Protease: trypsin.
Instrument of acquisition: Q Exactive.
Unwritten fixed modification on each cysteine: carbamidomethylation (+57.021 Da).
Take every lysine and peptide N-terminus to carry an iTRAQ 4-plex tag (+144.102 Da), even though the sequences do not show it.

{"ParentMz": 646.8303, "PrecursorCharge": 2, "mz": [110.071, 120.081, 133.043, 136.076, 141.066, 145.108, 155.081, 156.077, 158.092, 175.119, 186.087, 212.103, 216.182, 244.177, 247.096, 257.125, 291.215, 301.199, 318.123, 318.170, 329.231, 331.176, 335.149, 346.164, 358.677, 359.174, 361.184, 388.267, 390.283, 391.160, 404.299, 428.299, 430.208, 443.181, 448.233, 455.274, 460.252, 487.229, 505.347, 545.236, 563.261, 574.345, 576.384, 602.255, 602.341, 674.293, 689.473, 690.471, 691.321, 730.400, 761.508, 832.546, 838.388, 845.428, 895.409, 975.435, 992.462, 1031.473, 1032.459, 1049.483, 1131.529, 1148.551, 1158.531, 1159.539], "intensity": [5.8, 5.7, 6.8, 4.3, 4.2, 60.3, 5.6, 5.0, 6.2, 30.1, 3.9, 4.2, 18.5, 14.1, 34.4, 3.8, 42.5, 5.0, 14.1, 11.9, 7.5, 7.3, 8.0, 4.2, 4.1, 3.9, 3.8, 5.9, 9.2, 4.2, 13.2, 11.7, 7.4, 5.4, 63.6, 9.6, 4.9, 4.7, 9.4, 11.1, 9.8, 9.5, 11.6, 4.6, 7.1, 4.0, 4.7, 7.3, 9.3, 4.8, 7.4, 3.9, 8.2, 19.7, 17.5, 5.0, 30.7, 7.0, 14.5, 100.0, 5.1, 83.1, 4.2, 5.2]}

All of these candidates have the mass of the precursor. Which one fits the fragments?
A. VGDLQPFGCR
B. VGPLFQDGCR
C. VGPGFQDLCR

(C)
How many b and y ions match? 6 for A, 7 for B and 16 for C.

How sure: high
Annotation: 175.119 y1, 335.149 y2, 448.233 y3, 563.261 y4, 691.321 y5, 346.164 y5++, 838.388 y6, 895.409 y7, 992.462 y8, 1049.483 y9, 244.177 b1, 301.199 b2, 455.274 b4, 602.341 b5, 730.400 b6, 845.428 b7, 158.092 y1-NH3, 318.123 y2-NH3, 674.293 y5-NH3, 975.435 y8-NH3, 1031.473 y9-H2O, 1032.459 y9-NH3, 216.182 a1, 574.345 a5, 155.081 internal GP, 212.103 internal GPG, 359.174 internal GPGF, 391.160 internal FQD, 430.208 internal PGFQ, 545.236 internal PGFQD, 120.081 F immonium, 133.043 C(cam) immonium, 145.108 cleaved tag